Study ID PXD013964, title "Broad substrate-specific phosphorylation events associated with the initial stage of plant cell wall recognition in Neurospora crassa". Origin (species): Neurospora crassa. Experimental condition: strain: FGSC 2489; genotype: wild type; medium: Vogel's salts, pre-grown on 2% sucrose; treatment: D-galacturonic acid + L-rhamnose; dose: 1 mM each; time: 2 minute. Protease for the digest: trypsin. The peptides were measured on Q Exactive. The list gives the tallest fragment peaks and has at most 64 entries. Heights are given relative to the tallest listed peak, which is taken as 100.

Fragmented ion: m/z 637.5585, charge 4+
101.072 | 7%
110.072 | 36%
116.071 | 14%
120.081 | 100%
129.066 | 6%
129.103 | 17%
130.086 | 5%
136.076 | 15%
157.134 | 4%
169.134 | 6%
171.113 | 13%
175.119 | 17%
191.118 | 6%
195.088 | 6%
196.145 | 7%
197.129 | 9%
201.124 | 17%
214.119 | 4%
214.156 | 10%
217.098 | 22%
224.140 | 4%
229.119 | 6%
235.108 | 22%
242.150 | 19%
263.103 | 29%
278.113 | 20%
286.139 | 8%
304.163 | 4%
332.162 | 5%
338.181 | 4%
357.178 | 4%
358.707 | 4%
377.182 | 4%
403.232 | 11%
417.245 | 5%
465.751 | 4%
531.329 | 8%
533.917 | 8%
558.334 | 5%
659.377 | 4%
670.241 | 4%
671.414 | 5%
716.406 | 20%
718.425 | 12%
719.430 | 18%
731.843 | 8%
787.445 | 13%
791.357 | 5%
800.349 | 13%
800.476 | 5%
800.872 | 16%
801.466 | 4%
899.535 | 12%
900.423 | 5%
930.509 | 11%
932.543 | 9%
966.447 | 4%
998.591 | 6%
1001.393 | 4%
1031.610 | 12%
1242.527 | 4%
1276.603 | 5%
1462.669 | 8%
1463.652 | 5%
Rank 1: FDLGALMSLHGESGSDE(me)AGQKVER, 0.85
Theoretical neutral mass: 2546.2071 Da
Share of listed intensity explained: 61%
Cleavages seen: 13 of 23
Protein: Small ribosomal subunit protein eS1 (rps1, Q871N9)
Residues: 223-246
Organism: Neurospora crassa
Observed mass: 2546.205 Da
Order not fixed by the main ion series: F1-D2, L3-M7, S8-L9, G11-E12, S13-D16
Identified fragments: immonium Q 101.072; immonium H 110.072; immonium F 120.081; int. GA 129.066; int. LG 171.113; y1 175.119; int. HG 195.088; int. SL 201.124; int. DL 229.119; a2 235.108; int. LGA 242.150; b2 263.103; int. DLG 286.139; y2 304.163; int. LMS 332.162; int. SLH 338.181; int. DLGA 357.178; y6^2+ 358.707; y3 403.232; y8^2+ 465.751; y4 531.329; y15^3+ 533.917; y5 659.377; y6 716.406; y14^2+ 731.843; y7 787.445; y15-H2O^2+ 791.357; b16-H2O^2+ 800.349; y17^2+ 900.423; y8 930.509; y12 1276.603; y14 1462.669